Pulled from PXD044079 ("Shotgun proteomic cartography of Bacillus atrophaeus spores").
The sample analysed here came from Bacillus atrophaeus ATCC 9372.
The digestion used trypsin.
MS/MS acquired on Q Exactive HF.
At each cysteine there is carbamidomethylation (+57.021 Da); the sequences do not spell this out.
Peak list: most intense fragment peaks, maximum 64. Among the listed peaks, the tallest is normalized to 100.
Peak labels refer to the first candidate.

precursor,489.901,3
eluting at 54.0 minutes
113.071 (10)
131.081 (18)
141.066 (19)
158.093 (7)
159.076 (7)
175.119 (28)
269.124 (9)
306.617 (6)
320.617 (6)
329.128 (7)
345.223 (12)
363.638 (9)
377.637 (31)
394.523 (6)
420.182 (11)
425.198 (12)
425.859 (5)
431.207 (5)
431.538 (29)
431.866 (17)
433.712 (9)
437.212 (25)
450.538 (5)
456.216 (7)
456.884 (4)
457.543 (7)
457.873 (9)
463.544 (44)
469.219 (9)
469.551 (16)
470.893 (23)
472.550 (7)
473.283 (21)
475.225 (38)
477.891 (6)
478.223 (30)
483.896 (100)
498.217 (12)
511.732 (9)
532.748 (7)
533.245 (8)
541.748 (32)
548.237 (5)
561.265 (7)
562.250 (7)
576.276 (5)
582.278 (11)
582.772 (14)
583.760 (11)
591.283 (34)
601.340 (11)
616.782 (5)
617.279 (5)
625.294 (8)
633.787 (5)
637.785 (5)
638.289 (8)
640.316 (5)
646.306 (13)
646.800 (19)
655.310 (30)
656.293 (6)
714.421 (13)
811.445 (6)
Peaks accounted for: 483.896 [parent-H2O 3+]; 591.283 [y10 2+]; 541.748 [y9 2+]; 655.310 [y11 2+]; 175.119 [y1]; 437.212 [y11 3+]; 470.893 [y12 3+]; 473.283 [y4]; 646.800 [y11-NH3 2+]; 141.066 [b2-H2O]; 131.081 [a2]; 582.772 [y10-NH3 2+]; 646.306 [y11-H2O 2+]; 714.421 [y6]; 345.223 [y3]; 601.340 [y5]; 582.278 [y10-H2O 2+]; 269.124 [b3-H2O]; 533.245 [y9-H2O 2+ isotope]; 532.748 [y9-H2O 2+]; 159.076 [b2]; 158.093 [y1-NH3]; 394.523 [y10 3+]; 811.445 [y7-NH3]
Proposed sequence: GTQVSENLQQAVR and a calcium ion in place of two protons (+37.947 Da), position not fixed by the fragments 90%
Protein: Spore peptidoglycan hydrolase (BATR1942_18690, A0ABN3ZFU9) | Species: Bacillus atrophaeus